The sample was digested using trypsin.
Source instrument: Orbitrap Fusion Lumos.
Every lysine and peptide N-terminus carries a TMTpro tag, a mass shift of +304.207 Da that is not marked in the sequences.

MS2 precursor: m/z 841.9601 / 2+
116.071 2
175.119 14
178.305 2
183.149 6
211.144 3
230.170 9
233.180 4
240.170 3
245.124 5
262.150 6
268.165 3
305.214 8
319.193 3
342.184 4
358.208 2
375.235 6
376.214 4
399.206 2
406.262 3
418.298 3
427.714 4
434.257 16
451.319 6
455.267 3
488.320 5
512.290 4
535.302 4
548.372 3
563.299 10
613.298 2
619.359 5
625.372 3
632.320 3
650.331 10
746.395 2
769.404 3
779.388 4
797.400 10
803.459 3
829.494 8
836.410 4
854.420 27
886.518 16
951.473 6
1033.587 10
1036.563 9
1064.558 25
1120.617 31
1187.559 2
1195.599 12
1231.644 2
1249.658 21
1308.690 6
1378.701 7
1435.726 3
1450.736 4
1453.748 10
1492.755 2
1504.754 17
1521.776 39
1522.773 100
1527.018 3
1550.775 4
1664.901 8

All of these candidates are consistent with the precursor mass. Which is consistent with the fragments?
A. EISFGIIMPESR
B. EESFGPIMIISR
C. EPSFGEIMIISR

Option: B; peptide: EESFGPIMIISR.

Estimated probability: 0.99
Assigned peaks: 175.119 [y1] | 262.150 [y2] | 375.235 [y3] | 488.320 [y4] | 619.359 [y5] | 829.494 [y7] | 886.518 [y8] | 1033.587 [y9] | 1120.617 [y10] | 1249.658 [y11] | 434.257 [b1] | 563.299 [b2] | 650.331 [b3] | 797.400 [b4] | 854.420 [b5] | 951.473 [b6] | 1064.558 [b7] | 1195.599 [b8] | 1308.690 [b9] | 245.124 [y2-NH3] | 358.208 [y3-NH3] | 1231.644 [y11-H2O] | 632.320 [b3-H2O] | 779.388 [b4-H2O] | 836.410 [b5-H2O] | 406.262 [a1] | 535.302 [a2] | 769.404 [a4] | 1036.563 [a7] | 183.149 [internal-PI-CO] | 211.144 [internal-PI] | 268.165 [internal-GPI] | 342.184 [internal-PIM] | 399.206 [internal-GPIM] | 455.267 [internal-PIMI] | 305.214 [cleaved tag]